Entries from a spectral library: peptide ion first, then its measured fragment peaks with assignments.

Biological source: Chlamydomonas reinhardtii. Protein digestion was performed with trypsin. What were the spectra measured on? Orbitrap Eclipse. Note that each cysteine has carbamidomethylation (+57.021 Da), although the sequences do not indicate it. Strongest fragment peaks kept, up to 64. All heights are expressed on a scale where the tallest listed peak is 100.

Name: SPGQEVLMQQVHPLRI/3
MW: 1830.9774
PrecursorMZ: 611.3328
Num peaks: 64
157.097 31 a2
169.133 8
181.517 83
185.092 23 b2
186.087 17 int. GQ
242.113 16 b3
259.140 16
283.140 15 int. PGQ
288.203 10 y2
305.159 8
315.129 11 int. GQE
318.203 17 y5++
359.183 7
370.172 20 b4
422.762 9
432.228 7
482.188 9 b5-NH3
488.208 7
495.795 8 y8++
496.225 19
498.340 100 y4
499.215 10 b5
540.290 8
547.745 10
549.972 7 y14+++
561.316 32 y9++
573.639 13
576.649 7
582.323 44 y15+++
582.657 58 y15+++ M+1
593.985 8
597.311 18
598.284 11 b6
599.989 13
605.659 32 prec-NH3+++
609.310 30
617.858 50 y10++
624.335 6 int. PGQEVL
632.270 11
635.399 59 y5
646.359 9
667.392 49 y11++
668.331 7
710.358 25
712.398 8
731.914 44 y12++
734.467 24 y6
796.388 7
815.943 7 y14-NH3++
818.878 6
824.453 33 y14++
824.955 49 y14++ M+1
862.525 16 y7
872.406 9
975.408 10
990.584 23 y8
1069.474 7
1113.513 8
1121.626 11 y9
1197.590 7 b11
1234.707 14 y10
1428.631 7
1947.672 8
1992.941 6
Probability: 0.99

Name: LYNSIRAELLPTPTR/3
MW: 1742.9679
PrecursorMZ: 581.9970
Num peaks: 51
151.528 6
158.258 10
166.632 7
175.119 11 y1
181.517 100
191.084 13
195.648 9
199.977 7
206.475 8
209.243 7
219.079 12
230.211 8
236.260 8
249.159 40 a2
286.164 38 y5++
309.373 8
366.208 25
366.710 29
373.220 13 y3
411.245 10
413.327 10
484.250 13
493.254 13
542.085 10
567.808 17
568.060 23
571.320 78 y5
575.692 8
597.310 13
634.355 20
677.397 11 y12++
713.412 8
725.415 8 y13-H2O++
731.409 44
734.417 90 y13++
752.863 20
766.882 11
771.892 33
772.394 35
815.909 24
815.950 28 y14++
828.862 9
899.407 14
947.494 24 b8
984.494 14
1012.491 13
1013.493 25
1060.579 33 b9
1173.662 15 b10
1174.663 17 b10 M+1
1671.154 11
Probability: 0.99

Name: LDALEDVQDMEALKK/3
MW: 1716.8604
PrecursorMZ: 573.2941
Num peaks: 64
157.133 20
159.076 5
181.516 22
183.113 18
185.128 8
187.071 12
201.123 38 a2
215.139 6
229.118 61 b2
243.134 4
244.093 4
245.077 7
254.150 7
275.208 9 y2
300.156 29 b3
326.134 4
332.128 4 int. MEA
358.161 10 int. LED
367.234 8
374.215 19
429.198 7 int. DALE
445.252 33
447.155 4 int. DMEA
459.329 7 y4
515.254 6
531.286 4 y9++
531.788 9
558.336 11
567.625 4
567.958 10
581.774 10
588.373 5 y5
588.800 6 y10++
589.301 13
638.316 4
643.292 4
645.317 7
653.322 15 y11++
653.823 35
657.310 4 b6
657.357 5
673.363 9
710.365 22
719.412 9 y6
734.314 4
745.382 20 y13++
745.884 100
774.412 10
794.392 5
803.397 57
803.898 66
833.383 8
834.439 15 y7
835.442 19
945.469 4 y8-NH3
946.472 9
962.497 15 y8
963.501 17 y8 M+1
1062.570 9
1162.536 4
1176.594 8 y10
1177.596 14
1305.635 5 y11
1306.641 13
Probability: 0.99